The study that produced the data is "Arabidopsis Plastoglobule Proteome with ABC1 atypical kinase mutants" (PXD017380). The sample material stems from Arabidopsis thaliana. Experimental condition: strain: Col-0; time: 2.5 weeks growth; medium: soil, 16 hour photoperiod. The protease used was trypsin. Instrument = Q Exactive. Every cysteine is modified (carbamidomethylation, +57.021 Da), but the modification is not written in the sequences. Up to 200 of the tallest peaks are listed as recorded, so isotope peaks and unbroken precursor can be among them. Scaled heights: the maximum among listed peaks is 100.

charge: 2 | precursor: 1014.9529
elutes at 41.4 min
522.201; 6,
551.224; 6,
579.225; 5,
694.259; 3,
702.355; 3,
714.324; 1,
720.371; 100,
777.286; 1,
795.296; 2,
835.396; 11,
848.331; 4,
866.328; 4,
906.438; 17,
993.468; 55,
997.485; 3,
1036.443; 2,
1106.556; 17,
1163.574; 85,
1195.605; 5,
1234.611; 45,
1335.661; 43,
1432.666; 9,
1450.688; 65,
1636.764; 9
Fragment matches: 522.201 is internal DYGW, 551.224 is a5+, 579.225 is b5+, 694.259 is b6+, 702.355 is y6-H2O+, 720.371 is y6+, 777.286 is b7-H2O+, 795.296 is b7+, 835.396 is y7+, 848.331 is b8-H2O+, 866.328 is b8+, 906.438 is y8+, 993.468 is y9+, 1036.443 is b10+, 1106.556 is y10+, 1163.574 is y11+, 1234.611 is y12+, 1335.661 is y13+, 1432.666 is y14-H2O+, 1450.688 is y14+, 1636.764 is y15+
Possible identities: {"GDYGWDTAGLSADPETFAR": "99%"}
Precursor mass error: +2.5 ppm
Backbone bonds with an ion: 10 of 18
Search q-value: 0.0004
Measured neutral mass: 2027.891 Da
Peptide ends: one end was not made by the enzyme
Stretches of unproven order: G1-G4, P14-R19